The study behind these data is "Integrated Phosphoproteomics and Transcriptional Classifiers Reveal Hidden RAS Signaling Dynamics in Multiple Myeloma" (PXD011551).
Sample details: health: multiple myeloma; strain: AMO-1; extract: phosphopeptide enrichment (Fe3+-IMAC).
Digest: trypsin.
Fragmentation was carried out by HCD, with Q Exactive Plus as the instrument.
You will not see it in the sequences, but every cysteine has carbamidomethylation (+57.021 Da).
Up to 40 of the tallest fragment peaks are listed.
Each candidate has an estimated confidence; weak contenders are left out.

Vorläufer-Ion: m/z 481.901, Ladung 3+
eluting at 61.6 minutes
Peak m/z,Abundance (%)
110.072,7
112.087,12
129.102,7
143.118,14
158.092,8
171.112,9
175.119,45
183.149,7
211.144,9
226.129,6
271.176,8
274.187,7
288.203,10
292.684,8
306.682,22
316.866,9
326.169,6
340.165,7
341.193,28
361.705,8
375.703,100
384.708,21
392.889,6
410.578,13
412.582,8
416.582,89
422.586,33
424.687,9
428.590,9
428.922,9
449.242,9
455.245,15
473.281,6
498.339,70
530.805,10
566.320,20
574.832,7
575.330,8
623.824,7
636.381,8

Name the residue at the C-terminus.
Arginine (R)

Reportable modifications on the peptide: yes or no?
Yes, modified as follows: phosphorylation on S6 and phosphorylation on S7.

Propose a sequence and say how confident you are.
VAERRS[+79.9663]S[+79.9663]PLLR (0.99)

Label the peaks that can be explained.
imm. R-NH3 at 112.087; a2 at 143.118; y1-NH3 at 158.092; b2 at 171.112; y1 at 175.119; y2-NH3 at 271.176; y2 at 288.203; b5^2 at 306.682; b6-H3PO4^2 at 341.193; b7-H3PO4^2 at 424.687; prec-H3PO4^3 at 449.242; y4 at 498.339; y10-H3PO4^2 at 623.824

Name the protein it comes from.
Histone deacetylase 9 (HDAC9, Q9UKV0), residues 234 to 244 (shared; other genes: 2).